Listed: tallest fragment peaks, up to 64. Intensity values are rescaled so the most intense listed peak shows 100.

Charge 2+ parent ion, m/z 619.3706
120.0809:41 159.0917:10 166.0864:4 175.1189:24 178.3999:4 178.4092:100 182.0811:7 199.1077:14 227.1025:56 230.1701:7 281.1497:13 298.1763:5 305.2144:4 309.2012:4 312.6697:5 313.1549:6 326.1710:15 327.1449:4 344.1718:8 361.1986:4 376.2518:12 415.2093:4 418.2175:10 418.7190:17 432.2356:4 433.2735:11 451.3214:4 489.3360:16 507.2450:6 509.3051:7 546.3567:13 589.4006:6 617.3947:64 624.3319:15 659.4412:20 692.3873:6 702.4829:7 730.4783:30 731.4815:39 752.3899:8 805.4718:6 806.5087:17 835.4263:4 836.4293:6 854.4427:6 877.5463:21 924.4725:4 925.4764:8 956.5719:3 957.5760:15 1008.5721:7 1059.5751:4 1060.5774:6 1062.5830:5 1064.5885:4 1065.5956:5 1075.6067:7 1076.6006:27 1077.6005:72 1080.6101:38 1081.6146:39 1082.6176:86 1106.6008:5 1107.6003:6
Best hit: [TMTpro]-QLLFAWR
Estimated confidence: almost certain, 99%
Modified residues: a TMTpro tag on the N-terminus
Formula: C54[13C]7H93N13[15N]2O12
Mass error: -3.0 ppm
Share of listed intensity explained: 19%
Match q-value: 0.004
Cleavage: one end was not made by the enzyme
Stretches of unproven order: none
What each peak is:
- 120.0809: immonium F
- 175.1189: y1
- 877.5463: b5
- 659.4412: b3
- 806.5087: b4
- 546.3567: b2
- 433.2735: b1
- 159.0917: immonium W
- 344.1718: y2-NH3
- 805.4718: y6
- 692.3873: y5
- 305.2144: intact tag
- 415.2093: y3-NH3
- 432.2356: y3
- 361.1986: y2

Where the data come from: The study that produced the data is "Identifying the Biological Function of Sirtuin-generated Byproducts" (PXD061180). The sample derives from Homo sapiens. Sample details: strain: HCT116; material: cell lysate; extract: soluble fraction after 48-58 °C heat gradient; multiplexed treatments: water control, O-acetyl-ADP-ribose, ADP-ribose, nicotinamide, NAD, AMP (1 mM each). Cleaved with trypsin. The peptide ions were fragmented by HCD; the mass spectrometer was Orbitrap Fusion Lumos.